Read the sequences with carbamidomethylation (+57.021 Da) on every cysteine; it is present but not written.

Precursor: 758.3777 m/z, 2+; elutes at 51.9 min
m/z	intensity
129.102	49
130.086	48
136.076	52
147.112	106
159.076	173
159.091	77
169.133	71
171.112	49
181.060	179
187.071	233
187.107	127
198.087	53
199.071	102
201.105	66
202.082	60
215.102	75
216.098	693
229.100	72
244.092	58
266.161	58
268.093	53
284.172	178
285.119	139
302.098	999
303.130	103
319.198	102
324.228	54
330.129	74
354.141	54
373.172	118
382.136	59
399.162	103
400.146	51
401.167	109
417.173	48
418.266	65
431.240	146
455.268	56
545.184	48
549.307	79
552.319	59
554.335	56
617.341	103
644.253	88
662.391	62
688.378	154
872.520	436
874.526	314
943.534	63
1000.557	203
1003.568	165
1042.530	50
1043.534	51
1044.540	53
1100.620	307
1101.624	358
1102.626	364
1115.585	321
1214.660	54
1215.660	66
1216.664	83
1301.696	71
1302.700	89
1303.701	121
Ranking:
  DADVDGALAASVFHK: 0.99
PTMs: none | Chemical formula: C66H102N18O23 | Precursor mass error: +2.9 ppm | Matched intensity: 40% | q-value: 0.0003 | Residues the ladder does not order: D1-A2, L8-A9, S11-V12
Peak annotations: {"y1": 147.112, "y2": 284.172, "y3": 431.240, "y5": 617.341, "y6": 688.378, "y9": 943.534, "y10": 1000.557, "y11": 1115.585, "y12": 1214.660, "b2": 187.071, "b3": 302.098, "b4": 401.167, "b7": 644.253, "y1-H2O": 129.102, "y1-NH3": 130.086, "y2-H2O": 266.161, "a2": 159.076, "a4": 373.172, "int DGA": 244.092, "int DVD": 330.129, "y12+i": 1215.660, "y12+2i": 1216.664}
Likely interfering peptide: SQSNPMPIIMVTAK [z=2] - b2 216.098, b3 303.130, y3 319.198, b4 417.173, y4 418.266, y5 549.307, y6 662.391, y9 1003.568, y10 1100.620, y12 1301.696

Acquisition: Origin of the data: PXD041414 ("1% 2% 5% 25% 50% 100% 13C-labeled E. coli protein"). The origin of the sample is Escherichia coli. The sample: material: cells; medium: M9 minimal medium with glucose; extract: TCA-acetone protein extract, FASP tryptic digest; treatment: 13C-glucose labelling; dose: 5% 13C atom abundance. Digested with trypsin. The instrument in this experiment was Orbitrap Fusion; ions were fragmented by HCD.